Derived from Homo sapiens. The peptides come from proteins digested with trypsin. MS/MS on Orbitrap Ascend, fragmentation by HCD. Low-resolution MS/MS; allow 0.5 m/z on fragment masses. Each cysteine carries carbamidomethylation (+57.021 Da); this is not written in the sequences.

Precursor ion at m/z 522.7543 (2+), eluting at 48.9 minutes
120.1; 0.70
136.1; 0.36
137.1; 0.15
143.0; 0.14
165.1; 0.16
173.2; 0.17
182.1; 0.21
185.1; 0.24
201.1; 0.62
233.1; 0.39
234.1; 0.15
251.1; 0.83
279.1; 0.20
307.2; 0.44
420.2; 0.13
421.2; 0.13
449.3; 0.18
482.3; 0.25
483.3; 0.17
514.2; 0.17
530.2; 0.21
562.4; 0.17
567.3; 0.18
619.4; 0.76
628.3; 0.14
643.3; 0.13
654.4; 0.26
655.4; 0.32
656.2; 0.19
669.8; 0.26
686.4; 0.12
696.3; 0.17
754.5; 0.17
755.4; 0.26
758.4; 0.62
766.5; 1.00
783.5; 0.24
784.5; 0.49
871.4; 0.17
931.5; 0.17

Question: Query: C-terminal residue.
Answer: R (arginine).

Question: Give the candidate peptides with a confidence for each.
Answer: DYFGLTYR[Label:13C(6)15N(4)]
Conf.: 99%
Other possibilities: none in contention

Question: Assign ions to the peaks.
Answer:
| m/z | ion |
|---|---|
| 120.1 | Imm-F |
| 136.1 | Imm-Y |
| 185.1 | y1 |
| 251.1 | a2 |
| 279.1 | b2 |
| 449.3 | y3 |
| 562.4 | y4 |
| 619.4 | y5 |
| 766.5 | y6 |

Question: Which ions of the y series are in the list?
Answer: y1, y3, y4, y5 and y6.

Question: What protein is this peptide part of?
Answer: Band 4.1-like protein 3 (EPB41L3, Q9Y2J2), residues 149 to 156.